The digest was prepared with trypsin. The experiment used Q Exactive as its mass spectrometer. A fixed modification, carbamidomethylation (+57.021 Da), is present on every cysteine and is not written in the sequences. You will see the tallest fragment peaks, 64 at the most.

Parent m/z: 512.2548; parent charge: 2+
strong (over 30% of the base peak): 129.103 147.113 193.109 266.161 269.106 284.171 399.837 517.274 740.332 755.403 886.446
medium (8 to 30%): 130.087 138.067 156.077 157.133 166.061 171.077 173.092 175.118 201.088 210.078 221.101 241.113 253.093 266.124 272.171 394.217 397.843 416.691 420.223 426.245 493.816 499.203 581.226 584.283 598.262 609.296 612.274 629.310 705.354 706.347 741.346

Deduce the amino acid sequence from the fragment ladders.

Precursor neutral mass is 1022.495 Da (m/z 512.2548, charge state 2+).

Starting from water plus a proton (19.018), the y series reads from the C-terminus:
y1 147.113: +128.095 = K
y2 284.171: +137.058 = H
y 755.403: +471.232 = a gap, not read here
y 886.446: +131.043 = M
Mass difference, last y ion to MH+: 137.06 = H

Start at 1.007 (a proton) and follow the b series from the N-terminus:
b2 269.106: +268.099 = perhaps H + M (order unknown)
b4 499.203: +230.097 = perhaps E + T, or M + V (order unknown)
b5 612.274: +113.071 = L/I
b6 740.332: +128.058 = Q
MH+ less water exceeds the last b ion by 265.16, corresponding to perhaps H + K (order unknown)

Combined: HM[230.097 Da]LQHK. These steps give only the mass of each gap. Any L could be I.

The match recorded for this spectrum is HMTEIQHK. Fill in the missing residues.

230.097 Da is TE, whose residues add up to 230.090.
The whole peptide comes to 1022.497 Da, against 1022.495 measured.

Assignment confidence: 0.99
Ions assigned: 129.10 is y1-H2O | 130.09 is y1-NH3 | 147.11 is y1 | 241.11 is a2 | 266.16 is y2-H2O | 269.11 is b2 | 284.17 is y2 | 394.22 is y3-H2O | 499.20 is b4 | 584.28 is a5 | 612.27 is b5 | 740.33 is b6 | 755.40 is y6 | 886.45 is y7